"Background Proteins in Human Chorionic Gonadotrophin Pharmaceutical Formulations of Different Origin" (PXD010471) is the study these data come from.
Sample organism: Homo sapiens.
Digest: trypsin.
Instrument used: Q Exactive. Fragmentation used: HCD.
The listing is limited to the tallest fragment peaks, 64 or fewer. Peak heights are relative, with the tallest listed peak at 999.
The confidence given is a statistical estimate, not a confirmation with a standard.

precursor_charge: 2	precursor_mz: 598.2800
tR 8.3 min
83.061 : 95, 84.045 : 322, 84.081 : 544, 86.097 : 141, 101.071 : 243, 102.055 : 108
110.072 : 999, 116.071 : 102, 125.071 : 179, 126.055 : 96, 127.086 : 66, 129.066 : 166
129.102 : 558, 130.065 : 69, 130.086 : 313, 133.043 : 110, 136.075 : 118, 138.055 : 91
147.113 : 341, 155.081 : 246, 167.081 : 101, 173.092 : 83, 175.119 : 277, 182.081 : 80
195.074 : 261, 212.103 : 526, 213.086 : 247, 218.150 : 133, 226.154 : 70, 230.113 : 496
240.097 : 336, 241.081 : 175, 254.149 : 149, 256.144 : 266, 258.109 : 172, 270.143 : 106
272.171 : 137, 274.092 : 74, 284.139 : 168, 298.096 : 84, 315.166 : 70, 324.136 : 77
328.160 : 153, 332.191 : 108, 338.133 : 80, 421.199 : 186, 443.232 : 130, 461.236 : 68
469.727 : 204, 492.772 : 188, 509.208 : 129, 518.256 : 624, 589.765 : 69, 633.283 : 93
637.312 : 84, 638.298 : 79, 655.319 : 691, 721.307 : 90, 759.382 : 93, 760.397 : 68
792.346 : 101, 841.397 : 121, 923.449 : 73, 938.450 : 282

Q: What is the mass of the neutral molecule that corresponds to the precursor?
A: M = (m/z − 1.00728) × 2 = 1194.545 Da.

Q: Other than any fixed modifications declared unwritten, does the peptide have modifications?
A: None.

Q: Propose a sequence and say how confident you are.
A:
  QEPWHGENAK - 99%

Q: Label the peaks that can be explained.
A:
| m/z | ion |
|---|---|
| 84.045 | E-H2O immonium |
| 84.081 | K-NH3 immonium |
| 101.071 | a1 |
| 102.055 | E immonium |
| 110.072 | H immonium |
| 129.102 | y1-H2O |
| 130.086 | y1-NH3 |
| 147.113 | y1 |
| 218.150 | y2 |
| 230.113 | a2 |
| 240.097 | b2-H2O |
| 241.081 | b2-NH3 |
| 256.144 | internal PW-CO |
| 258.109 | b2 |
| 284.139 | internal PW |
| 315.166 | y3-NH3 |
| 328.160 | y6^2+ |
| 332.191 | y3 |
| 338.133 | b3-NH3 |
| 421.199 | y7^2+ |
| 443.232 | y4-H2O |
| 461.236 | y4 |
| 469.727 | y8^2+ |
| 518.256 | y5 |
| 589.765 | precursor-NH3^2+ |
| 637.312 | y6-H2O |
| 638.298 | y6-NH3 |
| 655.319 | y6 |
| 721.307 | internal PWHGEN |
| 841.397 | y7 |
| 938.450 | y8 |

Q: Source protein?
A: Semenogelin-1 (SEMG1, P04279), residues 395 to 404.

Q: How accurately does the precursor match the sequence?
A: Calc. m/z 598.2782, error +3.1 ppm.